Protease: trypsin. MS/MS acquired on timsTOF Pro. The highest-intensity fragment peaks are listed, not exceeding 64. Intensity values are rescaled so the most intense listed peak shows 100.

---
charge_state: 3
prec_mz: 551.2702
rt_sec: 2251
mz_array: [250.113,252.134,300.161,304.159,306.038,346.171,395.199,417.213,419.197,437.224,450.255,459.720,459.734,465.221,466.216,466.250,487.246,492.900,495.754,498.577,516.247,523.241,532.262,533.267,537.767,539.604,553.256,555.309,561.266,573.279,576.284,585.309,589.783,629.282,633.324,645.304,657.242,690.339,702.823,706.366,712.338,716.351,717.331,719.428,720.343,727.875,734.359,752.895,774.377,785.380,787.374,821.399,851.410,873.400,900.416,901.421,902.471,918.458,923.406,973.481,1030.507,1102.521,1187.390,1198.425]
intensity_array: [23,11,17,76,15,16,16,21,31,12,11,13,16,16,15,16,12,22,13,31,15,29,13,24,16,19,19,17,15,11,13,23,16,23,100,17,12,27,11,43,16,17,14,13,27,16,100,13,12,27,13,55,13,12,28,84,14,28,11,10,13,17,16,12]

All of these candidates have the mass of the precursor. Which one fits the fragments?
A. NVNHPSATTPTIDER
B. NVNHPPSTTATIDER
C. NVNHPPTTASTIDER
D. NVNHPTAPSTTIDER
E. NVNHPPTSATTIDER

Choice D, NVNHPTAPSTTIDER.

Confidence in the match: high
Assignments:
b7	734.359
y5	633.324
b9-NH3	901.421
y2	304.159
y7	821.399
a7	706.366
y3	419.197
b9	918.458
b9-H2O	900.416
a3	300.161
b11-H2O	1102.521
b6-H2O	645.304
b7-H2O	716.351
b4	465.221
y8++	459.734
b7-NH3	717.331
b9++	459.720
y4	532.262
a4	437.224